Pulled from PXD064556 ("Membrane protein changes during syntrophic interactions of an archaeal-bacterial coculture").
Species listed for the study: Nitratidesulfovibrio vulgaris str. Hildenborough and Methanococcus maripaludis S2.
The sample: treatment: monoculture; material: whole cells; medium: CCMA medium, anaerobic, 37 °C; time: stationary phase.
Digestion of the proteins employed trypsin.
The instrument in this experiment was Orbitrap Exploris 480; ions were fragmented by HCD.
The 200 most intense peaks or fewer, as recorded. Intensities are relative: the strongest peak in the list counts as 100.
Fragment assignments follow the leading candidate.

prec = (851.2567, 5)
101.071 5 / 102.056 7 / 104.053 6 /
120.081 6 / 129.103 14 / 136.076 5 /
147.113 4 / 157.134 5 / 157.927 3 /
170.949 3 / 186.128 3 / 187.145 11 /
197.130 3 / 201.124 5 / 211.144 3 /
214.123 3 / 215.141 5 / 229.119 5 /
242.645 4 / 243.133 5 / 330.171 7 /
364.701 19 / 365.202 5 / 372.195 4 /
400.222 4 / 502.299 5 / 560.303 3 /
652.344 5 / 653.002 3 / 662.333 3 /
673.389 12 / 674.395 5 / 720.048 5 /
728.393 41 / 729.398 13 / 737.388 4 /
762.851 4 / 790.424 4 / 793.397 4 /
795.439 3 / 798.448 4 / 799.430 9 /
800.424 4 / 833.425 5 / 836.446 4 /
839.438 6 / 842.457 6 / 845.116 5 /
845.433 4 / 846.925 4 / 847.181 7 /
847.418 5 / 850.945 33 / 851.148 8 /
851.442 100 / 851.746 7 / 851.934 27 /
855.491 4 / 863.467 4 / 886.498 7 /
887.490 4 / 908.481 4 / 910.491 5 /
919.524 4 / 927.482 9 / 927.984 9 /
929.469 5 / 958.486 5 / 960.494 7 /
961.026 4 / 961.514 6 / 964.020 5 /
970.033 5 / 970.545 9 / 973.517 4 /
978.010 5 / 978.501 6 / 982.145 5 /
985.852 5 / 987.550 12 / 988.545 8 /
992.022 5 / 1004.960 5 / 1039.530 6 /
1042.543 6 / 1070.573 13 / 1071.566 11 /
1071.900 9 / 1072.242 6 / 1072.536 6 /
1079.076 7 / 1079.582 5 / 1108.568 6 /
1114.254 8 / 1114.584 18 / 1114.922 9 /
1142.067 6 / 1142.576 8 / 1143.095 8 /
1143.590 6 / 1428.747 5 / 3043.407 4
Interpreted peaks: 101.071 (Q immonium), 102.056 (E immonium), 104.053 (M immonium), 129.103 (y1-H2O), 147.113 (y1), 211.144 (b2-NH3), 364.701 (y7++), 365.202 (y7++ isotope), 400.222 (y8++), 502.299 (y5), 728.393 (y7), 729.398 (y7 isotope), 790.424 (y15-NH3++), 798.448 (b14++), 799.430 (y8), 919.524 (b16++), 927.482 (y17++), 927.984 (y17++ isotope), 929.469 (y25+++), 961.026 (b17-H2O++), 961.514 (b17-NH3++), 970.033 (b17++), 992.022 (y18++), 1039.530 (y19-H2O++), 1070.573 (b19-NH3++), 1079.076 (b19++), 1079.582 (b19++ isotope), 1114.254 (b29+++), 1114.584 (b29+++ isotope), 1114.922 (b29+++ 2nd isotope)
Potential peptides: {"VKEVNQVISEVLKEIETMSLEEQQAKLDELAPEGLGQK": "45%", "VKEVNQVISEVLKEIETMSLEEQQAKLDEIAPEGLGQK": "45%"}